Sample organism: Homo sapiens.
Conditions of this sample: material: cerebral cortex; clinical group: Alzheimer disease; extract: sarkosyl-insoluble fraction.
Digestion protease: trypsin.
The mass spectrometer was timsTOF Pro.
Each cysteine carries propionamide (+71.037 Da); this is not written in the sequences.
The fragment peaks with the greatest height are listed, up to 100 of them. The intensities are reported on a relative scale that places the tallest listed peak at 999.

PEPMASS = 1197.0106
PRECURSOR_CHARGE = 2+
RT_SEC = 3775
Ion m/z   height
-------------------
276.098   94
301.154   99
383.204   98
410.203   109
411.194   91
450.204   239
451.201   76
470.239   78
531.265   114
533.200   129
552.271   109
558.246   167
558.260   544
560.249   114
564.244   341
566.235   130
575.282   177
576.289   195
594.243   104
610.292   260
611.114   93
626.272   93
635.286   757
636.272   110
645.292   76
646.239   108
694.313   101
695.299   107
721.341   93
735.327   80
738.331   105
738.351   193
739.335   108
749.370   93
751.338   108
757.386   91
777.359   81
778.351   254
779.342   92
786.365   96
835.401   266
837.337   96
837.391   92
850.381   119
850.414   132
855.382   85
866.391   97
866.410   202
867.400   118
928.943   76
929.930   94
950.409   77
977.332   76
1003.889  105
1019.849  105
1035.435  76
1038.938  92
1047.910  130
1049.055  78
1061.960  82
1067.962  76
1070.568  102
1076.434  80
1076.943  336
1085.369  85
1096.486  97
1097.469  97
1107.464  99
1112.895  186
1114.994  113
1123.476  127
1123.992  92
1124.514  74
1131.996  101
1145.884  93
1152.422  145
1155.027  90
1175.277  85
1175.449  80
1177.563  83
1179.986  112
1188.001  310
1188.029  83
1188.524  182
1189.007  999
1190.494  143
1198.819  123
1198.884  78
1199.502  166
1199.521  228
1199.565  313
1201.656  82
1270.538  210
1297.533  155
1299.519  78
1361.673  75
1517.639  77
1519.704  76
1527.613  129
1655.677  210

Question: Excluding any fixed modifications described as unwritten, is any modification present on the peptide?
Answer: No, none.

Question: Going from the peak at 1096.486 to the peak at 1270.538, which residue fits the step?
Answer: The gap is 174.052, which matches cysteine (C) with propionamide, residue mass 174.046.

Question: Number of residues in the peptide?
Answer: Its length is 21 residues.

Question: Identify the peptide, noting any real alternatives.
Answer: QIGEFYGATECNCSIANMDGK
Confidence: 99%
Not ruled out: none

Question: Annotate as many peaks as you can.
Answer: y6 635.286, b5-NH3 558.260, y5 564.244, prec-H2O 2+ 1188.001, y8 835.401, b7-NH3 778.351, y4 450.204, b11 1270.538, y15 1655.677, b8 866.410, b6 738.351, prec-NH3 2+ 1188.524, b5 575.282, y11 1297.533, y13 1527.613, y10 1123.476, b4-H2O 410.203, y3-H2O 301.154, b10 1096.486, y18-H2O 2+ 1038.938, y20-H2O 2+ 1123.992, b4-NH3 411.194, b7-H2O 777.359, y19 2+ 1076.434, b9-NH3 950.409

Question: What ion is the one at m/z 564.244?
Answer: The peak at m/z 564.244 is y5: the last 5 residues (NMDGK), charge 1+.

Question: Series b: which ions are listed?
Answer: b5, b6, b8, b10 and b11.

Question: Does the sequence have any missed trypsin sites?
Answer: It has none.

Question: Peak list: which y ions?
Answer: y4, y5, y6, y8, y10, y11, y13, y15 and y19.